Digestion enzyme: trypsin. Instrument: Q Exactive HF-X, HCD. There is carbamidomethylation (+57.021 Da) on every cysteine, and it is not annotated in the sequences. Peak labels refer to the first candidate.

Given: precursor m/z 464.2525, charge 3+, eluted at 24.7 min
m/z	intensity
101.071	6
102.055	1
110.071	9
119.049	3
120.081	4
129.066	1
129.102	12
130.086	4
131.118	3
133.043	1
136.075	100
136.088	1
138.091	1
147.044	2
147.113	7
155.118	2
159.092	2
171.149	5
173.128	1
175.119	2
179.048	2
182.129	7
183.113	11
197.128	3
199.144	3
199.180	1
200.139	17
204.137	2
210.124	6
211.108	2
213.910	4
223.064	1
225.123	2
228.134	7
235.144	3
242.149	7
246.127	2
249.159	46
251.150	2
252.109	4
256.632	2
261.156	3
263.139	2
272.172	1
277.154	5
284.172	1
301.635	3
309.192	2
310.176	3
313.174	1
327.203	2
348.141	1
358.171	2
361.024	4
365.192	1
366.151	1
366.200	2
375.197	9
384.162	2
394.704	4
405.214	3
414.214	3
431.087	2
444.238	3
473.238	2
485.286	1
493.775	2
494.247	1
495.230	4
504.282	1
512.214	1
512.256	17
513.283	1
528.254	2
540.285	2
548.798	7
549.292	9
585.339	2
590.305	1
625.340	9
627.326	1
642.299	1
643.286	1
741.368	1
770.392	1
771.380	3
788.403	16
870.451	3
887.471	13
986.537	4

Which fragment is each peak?
y1 +K = 147.113; y2 +N = 261.156; y3 +N = 375.197; y4 +H = 512.256; y4^2 = 256.632; y5 +L = 625.340; y5^2 = 313.174; y6 +Y = 788.403; y6^2 = 394.704; y7 +V = 887.471; y7^2 = 444.238; y8 +V = 986.537; y8^2 = 493.775; b2 +YI = 277.154; b3 +Q = 405.214; b4 +V = 504.282; y1-H2O = 129.102; y1-NH3 = 130.086; y3-NH3 = 358.171; y4-H2O = 494.247; y4-NH3 = 495.230; y6-NH3 = 771.380; y7-NH3 = 870.451; y9-NH3^2 = 549.292; b5-H2O = 585.339; a2 = 249.159; int(VV-CO) = 171.149; int(VV) = 199.144; int(QV-CO) = 200.139; int(QV) = 228.134; int(VY-CO) = 235.144; int(IQ) = 242.149; int(LH) = 251.150; int(HN) = 252.109; int(VY) = 263.139; int(QVV) = 327.203; int(LHN) = 365.192; int(HNN) = 366.151; int(YLH) = 414.214; int(VYLH) = 513.283; int(YLHN) = 528.254; imm(Q) = 101.071; imm(H) = 110.071; imm(Y) = 136.075

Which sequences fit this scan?
- YIQVVYLHNNK	0.99

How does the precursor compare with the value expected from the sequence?
The computed m/z is 464.2541; the error is therefore -3.5 ppm.